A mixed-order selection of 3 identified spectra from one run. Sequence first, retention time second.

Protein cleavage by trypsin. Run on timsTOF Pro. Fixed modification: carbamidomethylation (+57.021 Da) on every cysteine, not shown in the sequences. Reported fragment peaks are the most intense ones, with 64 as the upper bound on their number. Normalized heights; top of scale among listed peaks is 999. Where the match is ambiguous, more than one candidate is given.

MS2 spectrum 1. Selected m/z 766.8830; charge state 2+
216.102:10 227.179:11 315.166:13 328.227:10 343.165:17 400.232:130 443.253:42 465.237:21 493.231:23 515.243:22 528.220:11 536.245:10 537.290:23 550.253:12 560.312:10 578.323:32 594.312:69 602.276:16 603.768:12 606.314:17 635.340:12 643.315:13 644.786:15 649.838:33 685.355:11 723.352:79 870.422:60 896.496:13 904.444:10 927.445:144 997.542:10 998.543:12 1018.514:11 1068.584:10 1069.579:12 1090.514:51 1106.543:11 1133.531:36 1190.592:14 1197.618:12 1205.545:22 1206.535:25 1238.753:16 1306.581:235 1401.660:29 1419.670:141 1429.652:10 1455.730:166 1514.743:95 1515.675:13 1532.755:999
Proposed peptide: ILTDYGFEGHPQR (prob. 99%)
Peak assignments: [(227.179, "b2"), (328.227, "b3"), (400.232, "y3"), (443.253, "b4"), (493.231, "LTDY internal"), (537.290, "y4"), (578.323, "a5"), (594.312, "y5"), (606.314, "b5"), (644.786, "y11-H2O++"), (723.352, "y6"), (870.422, "y7"), (927.445, "y8"), (1090.514, "y9"), (1133.531, "b10"), (1205.545, "y10"), (1306.581, "y11"), (1401.660, "y12-H2O"), (1419.670, "y12"), (1532.755, "prec")]
Recorded at 16.7 min

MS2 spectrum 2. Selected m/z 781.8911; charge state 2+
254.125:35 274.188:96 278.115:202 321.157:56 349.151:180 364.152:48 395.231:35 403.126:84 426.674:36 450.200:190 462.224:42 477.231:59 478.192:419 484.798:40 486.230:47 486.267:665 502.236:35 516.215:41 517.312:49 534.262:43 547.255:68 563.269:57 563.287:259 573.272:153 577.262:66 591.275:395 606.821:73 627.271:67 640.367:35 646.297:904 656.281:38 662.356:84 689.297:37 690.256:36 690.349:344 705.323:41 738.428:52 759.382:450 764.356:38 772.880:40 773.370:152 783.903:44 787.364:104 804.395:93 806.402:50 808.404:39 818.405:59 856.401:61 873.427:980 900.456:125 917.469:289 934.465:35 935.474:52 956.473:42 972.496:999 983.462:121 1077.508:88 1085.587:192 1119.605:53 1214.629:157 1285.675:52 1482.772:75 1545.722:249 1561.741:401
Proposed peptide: GGYAEIVNLCPDVR (prob. 99%)
Peak assignments: [(274.188, "y2"), (278.115, "b3"), (321.157, "a4"), (349.151, "b4"), (364.152, "YAE internal"), (450.200, "a5"), (478.192, "b5"), (486.267, "y4"), (563.287, "a6"), (573.272, "b6-H2O"), (591.275, "b6"), (646.297, "y5"), (662.356, "a7"), (690.349, "b7"), (759.382, "y6"), (772.880, "prec-H2O++"), (773.370, "prec-NH3++"), (787.364, "b8-NH3"), (804.395, "b8"), (856.401, "y7-NH3"), (873.427, "y7"), (900.456, "b9-NH3"), (917.469, "b9"), (972.496, "y8"), (1077.508, "b10"), (1085.587, "y9"), (1214.629, "y10"), (1285.675, "y11")]
Recorded at 27.8 min

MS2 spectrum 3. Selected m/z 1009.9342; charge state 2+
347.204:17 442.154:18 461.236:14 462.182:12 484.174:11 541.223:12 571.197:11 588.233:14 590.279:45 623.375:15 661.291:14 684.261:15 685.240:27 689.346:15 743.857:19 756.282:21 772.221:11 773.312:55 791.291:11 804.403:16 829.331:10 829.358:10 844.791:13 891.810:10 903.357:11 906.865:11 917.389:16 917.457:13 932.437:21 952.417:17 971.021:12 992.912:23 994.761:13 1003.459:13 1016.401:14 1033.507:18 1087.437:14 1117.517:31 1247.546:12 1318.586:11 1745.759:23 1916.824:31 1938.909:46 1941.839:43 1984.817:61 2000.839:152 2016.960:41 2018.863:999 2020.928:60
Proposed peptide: SGENAENAENAENVENAEK (prob. 99%)
Peak assignments: [(442.154, "b5-NH3"), (461.236, "y4"), (571.197, "b6-NH3"), (588.233, "b6"), (590.279, "y5"), (684.261, "b7-H2O"), (685.240, "b7-NH3"), (689.346, "y6"), (756.282, "b8-NH3"), (773.312, "b8"), (932.437, "y8"), (1003.459, "y9"), (1016.401, "b10"), (1087.437, "b11"), (1117.517, "y10"), (1745.759, "y16"), (2018.863, "prec")]
Recorded at 11.5 min